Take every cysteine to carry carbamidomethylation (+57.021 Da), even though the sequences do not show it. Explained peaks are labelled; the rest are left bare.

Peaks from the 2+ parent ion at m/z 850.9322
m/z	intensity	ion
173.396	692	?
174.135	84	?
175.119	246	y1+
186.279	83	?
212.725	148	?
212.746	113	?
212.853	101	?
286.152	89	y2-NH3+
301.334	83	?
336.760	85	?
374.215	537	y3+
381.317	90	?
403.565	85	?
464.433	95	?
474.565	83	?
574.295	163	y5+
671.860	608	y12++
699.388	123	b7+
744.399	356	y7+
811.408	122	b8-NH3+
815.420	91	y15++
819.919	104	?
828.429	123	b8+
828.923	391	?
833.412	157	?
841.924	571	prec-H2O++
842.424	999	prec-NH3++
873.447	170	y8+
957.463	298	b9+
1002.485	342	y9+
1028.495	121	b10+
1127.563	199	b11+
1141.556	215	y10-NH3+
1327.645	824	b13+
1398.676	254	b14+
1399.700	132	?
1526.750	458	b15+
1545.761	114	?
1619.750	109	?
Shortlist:
1. ATGEALRQ(+0.98)EAVAEAQR	0.99
PTMs: deamidation on Q8; Intensity explained: 72%; Bonds covered: 10 of 15; From protein: ATP synthase subunit b (atpF, A0A0D8FWR0); Protein positions: 94-109; Measured neutral mass: 1699.850 Da; Order not fixed by the main ion series: T2-E4, A5-R7, A12-E13

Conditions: In terms of species, the sample is from Ferrimicrobium acidiphilum DSM 19497. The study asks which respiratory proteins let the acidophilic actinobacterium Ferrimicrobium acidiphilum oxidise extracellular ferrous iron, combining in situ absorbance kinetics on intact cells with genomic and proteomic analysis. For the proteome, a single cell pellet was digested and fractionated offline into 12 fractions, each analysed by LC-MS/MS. The peptides come from proteins digested with trypsin. Instrument: Orbitrap Fusion; fragmentation: HCD.